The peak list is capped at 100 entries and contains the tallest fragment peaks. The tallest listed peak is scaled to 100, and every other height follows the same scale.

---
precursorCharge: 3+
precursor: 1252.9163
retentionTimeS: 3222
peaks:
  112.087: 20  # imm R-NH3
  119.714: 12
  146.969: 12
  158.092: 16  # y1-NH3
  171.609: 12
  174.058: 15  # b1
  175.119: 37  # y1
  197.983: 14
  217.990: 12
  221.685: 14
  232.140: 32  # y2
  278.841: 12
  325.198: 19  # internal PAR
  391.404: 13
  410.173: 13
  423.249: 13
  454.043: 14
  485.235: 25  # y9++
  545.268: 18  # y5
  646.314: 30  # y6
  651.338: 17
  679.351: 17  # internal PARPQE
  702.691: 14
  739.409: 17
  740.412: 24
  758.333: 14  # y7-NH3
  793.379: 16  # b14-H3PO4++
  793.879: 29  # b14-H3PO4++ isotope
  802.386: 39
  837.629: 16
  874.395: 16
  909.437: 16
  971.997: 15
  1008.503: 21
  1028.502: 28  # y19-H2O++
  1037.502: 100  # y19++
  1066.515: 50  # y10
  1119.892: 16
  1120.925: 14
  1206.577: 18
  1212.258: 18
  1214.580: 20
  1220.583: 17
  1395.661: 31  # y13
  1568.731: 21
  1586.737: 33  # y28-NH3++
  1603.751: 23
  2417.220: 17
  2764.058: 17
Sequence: [+42.0106]-MEPAPARS[+79.9663]PRPQQDPARPQEPTMPPPETPSEGR
P(correct): 85%
Competing matches: [+42.0106]-MEPAPARSPRPQQDPARPQEPT[+79.9663]MPPPETPSEGR (prob. 5%)
Localization is not certain.
Modifications: acetylation on the N-terminus and phosphorylation on S8
Calculated mass: 3755.7185 Da
Explained intensity: 51%
Bond coverage: 9 of 32
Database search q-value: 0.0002
Taxon: Homo sapiens
Measured neutral mass: 3755.727 Da

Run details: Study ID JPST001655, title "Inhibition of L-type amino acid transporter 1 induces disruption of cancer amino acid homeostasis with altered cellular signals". Taxonomy: Homo sapiens. Experimental condition: material: biliary tract cancer cells; strain: KKU-100; time: 30 min; extract: Fe(III)-IMAC phosphopeptide enrichment. Proteolysis: trypsin. MS instrument: Q Exactive.